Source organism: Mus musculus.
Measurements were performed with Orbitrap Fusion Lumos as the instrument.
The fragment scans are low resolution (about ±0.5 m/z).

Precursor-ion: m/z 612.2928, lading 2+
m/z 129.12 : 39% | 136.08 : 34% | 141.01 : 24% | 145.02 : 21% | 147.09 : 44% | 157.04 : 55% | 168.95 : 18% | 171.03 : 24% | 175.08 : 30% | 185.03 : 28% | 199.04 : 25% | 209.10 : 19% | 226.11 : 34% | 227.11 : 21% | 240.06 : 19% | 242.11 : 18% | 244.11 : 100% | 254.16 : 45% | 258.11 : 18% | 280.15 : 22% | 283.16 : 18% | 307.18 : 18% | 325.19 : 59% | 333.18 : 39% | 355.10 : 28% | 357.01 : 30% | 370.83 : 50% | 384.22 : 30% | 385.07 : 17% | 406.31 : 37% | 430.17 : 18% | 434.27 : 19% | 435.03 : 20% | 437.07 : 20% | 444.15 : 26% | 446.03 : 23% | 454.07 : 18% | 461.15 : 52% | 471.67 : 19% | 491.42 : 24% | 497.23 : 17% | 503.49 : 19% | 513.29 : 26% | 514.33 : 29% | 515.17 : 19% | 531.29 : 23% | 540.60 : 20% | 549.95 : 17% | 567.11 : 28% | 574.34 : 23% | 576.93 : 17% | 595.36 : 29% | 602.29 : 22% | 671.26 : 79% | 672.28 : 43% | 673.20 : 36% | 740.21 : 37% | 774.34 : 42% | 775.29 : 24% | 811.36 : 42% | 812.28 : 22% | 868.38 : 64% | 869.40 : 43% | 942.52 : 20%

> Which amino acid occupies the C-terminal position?
Arginine [R].

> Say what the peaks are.
m/z 175.08: y1
m/z 333.18: y3
m/z 461.15: y4
m/z 574.34: y5
m/z 671.26: y6
m/z 145.02: b2
m/z 258.11: b3
m/z 157.04: y1-H2O
m/z 444.15: y4-NH3
m/z 740.21: y7-H3PO4
m/z 370.83: y7-H3PO4^2
m/z 811.36: y8-H3PO4
m/z 406.31: y8-H3PO4^2
m/z 868.38: y9-H3PO4
m/z 491.42: y10-H3PO4^2
m/z 240.06: b3-H2O
m/z 672.28: y6 M+1
m/z 812.28: y8-H3PO4 M+1
m/z 869.40: y9-H3PO4 M+1

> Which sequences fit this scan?
SGLGAS[Phospho]PLQSAR (prob. 99%)

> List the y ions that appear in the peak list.
y1, y3, y4, y5 and y6.

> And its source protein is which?
AMP deaminase 2 (Ampd2, Q9DBT5), residues 33 to 44.

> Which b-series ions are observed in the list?
b2 and b3.

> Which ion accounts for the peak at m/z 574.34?
m/z: 574.34 | Ion: y5 | Description: the last 5 residues (LQSAR), charge 1+